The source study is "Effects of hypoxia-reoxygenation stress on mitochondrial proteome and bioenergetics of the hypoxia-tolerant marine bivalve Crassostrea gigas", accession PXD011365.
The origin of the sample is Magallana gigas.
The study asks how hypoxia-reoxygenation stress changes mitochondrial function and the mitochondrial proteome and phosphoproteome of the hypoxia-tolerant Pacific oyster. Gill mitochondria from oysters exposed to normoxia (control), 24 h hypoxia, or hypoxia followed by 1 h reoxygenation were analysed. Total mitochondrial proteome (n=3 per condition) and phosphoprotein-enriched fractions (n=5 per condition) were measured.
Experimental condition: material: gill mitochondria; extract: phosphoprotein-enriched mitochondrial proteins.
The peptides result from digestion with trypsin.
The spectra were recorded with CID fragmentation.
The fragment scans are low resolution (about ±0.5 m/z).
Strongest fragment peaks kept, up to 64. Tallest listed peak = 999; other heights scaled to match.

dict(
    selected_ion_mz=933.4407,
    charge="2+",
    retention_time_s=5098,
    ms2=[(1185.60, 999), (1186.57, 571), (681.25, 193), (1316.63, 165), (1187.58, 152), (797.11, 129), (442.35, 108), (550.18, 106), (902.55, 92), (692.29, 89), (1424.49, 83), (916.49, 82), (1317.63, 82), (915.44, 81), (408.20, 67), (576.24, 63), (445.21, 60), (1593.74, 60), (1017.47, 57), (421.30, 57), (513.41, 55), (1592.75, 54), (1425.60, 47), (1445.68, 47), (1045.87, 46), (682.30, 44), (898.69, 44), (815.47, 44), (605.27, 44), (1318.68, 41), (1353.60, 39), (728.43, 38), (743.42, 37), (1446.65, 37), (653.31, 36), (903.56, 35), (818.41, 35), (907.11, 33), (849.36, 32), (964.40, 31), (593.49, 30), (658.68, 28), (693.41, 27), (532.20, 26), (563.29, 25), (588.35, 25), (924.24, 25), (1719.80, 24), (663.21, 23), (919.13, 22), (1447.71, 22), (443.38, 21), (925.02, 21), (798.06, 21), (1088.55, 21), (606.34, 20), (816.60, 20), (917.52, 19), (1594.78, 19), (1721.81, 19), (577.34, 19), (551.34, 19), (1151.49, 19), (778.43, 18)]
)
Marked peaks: 408.20 is y8++, 421.30 is b3, 442.35 is y4, 443.38 is y4 isotope, 513.41 is y5, 532.20 is b4-H2O, 550.18 is b4, 551.34 is b4 isotope, 593.49 is y12++, 653.31 is a5, 663.21 is b5-H2O, 681.25 is b5, 682.30 is b5 isotope, 728.43 is y7, 797.11 is y15++, 815.47 is y8, 816.60 is y8 isotope, 849.36 is b7, 902.55 is y9, 903.56 is y9 isotope, 964.40 is b8, 1017.47 is y10, 1088.55 is y11, 1185.60 is y12, 1186.57 is y12 isotope, 1316.63 is y13, 1317.63 is y13 isotope, 1353.60 is b12, 1424.49 is b13, 1425.60 is b13 isotope, 1445.68 is y14, 1446.65 is y14 isotope, 1592.75 is y15, 1593.74 is y15 isotope, 1719.80 is b16
Top hit: C[Propionamide]VFEMPADSSSQAPVVK (prob. 75%)
Neutral mass: 1864.867 Da